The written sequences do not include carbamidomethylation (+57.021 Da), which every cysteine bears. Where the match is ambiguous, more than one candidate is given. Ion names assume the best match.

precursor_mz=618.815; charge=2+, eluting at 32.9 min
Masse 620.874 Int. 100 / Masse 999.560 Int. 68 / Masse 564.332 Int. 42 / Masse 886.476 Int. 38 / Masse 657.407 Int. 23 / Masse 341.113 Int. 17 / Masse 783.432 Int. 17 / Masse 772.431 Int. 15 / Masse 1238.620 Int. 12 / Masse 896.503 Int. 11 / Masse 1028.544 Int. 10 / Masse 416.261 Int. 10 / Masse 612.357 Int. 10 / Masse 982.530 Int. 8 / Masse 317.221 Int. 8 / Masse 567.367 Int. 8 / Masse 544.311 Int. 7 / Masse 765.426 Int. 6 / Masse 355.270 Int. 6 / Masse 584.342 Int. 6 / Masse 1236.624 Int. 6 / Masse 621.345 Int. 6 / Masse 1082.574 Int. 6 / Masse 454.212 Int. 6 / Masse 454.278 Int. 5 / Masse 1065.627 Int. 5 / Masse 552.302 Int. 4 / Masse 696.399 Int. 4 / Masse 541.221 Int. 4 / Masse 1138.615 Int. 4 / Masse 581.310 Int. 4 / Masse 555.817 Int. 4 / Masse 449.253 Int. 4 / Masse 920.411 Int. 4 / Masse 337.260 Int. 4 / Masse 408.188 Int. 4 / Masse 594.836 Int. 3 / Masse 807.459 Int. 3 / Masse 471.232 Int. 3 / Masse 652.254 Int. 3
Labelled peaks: {"y3 +IGK": 317.221, "y4 +H": 454.278, "y5 +I": 567.367, "y6 +E": 696.399, "y7 +S": 783.432, "y8 +L": 896.503, "y10 +GE": 1082.574, "b4": 341.113, "b6 +LS": 541.221, "b9 +EIH": 920.411, "y7-18": 765.426, "y11-18^2+": 581.310, "b7-18": 652.254, "precursor": 1236.624}
Top hit: GN[Ammonia-loss]GELSEIHIGK
Confidence in the match: fair
Measured neutral mass: 1235.615 Da

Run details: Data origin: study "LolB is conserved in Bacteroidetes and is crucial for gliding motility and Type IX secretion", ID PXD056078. Sample from Flavobacterium johnsoniae. Peptides were produced with trypsin as the protease. Note that the instrument was timsTOF Pro.